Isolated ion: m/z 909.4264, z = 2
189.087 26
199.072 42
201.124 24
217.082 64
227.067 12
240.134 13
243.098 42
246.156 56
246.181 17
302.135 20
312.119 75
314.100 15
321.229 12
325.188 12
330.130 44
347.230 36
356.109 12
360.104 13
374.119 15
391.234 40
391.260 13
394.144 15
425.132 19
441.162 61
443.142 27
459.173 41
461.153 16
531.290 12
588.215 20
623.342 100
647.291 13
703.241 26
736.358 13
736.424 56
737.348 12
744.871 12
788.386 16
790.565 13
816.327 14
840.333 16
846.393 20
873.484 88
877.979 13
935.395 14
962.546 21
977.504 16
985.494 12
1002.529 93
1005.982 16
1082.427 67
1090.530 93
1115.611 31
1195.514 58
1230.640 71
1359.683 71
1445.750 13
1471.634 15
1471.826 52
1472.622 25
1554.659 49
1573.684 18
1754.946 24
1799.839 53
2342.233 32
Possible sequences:
  (fo)-VDSEEDIEHIFETVK [90%]
PTMs: formylation on the N-terminus
Formula: C79H120N18O31
Theoretical neutral mass: 1816.8367 Da
Backbone bonds with an ion: 11 of 14
Protein's organism: Saccharomyces cerevisiae
Measured neutral mass: 1816.838 Da
Order not fixed by the main ion series: V1-D2, F11-E12, V14-K15
Assigned peaks: int. SE-CO = 189.09, int. SE-H2O = 199.07, int. TV = 201.12, int. SE = 217.08, b2 = 243.10, y2 = 246.18, a3 = 302.14, b3-H2O = 312.12, b3 = 330.13, y3 = 347.23, int. EED-H2O = 356.11, int. EED = 374.12, b4-H2O = 441.16, b4 = 459.17, int. DSEE = 461.15, b5 = 588.22, y5 = 623.34, b6 = 703.24, y12-NH3(2+) = 736.36, y6 = 736.42, y12(2+) = 744.87, y13(2+) = 788.39, b7 = 816.33, y7 = 873.48, y8-NH3 = 985.49, y8 = 1002.53, b9 = 1082.43, y9 = 1115.61, b10 = 1195.51, y10 = 1230.64, y11 = 1359.68, b12 = 1471.63, b13-H2O = 1554.66

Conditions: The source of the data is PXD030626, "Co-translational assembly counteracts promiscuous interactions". The sample comes from Saccharomyces cerevisiae. The study asks whether structural motifs in yeast nucleoporins drive co-translational assembly of nuclear pore subcomplexes. Quantitative mass spectrometry of StrepII-tagged Nsp1 pull-downs compared complex composition between Nup57 wild-type and Nup57 mutant strains (alpha-beta domain deletion and CCS1 chimeras with Nup82). Sample details: material: affinity pull-down eluate. The digesting enzyme was trypsin. MS/MS acquired on Orbitrap Fusion Lumos. Multiply charged fragments may be listed at their singly charged m/z, since the data were charge-deconvoluted.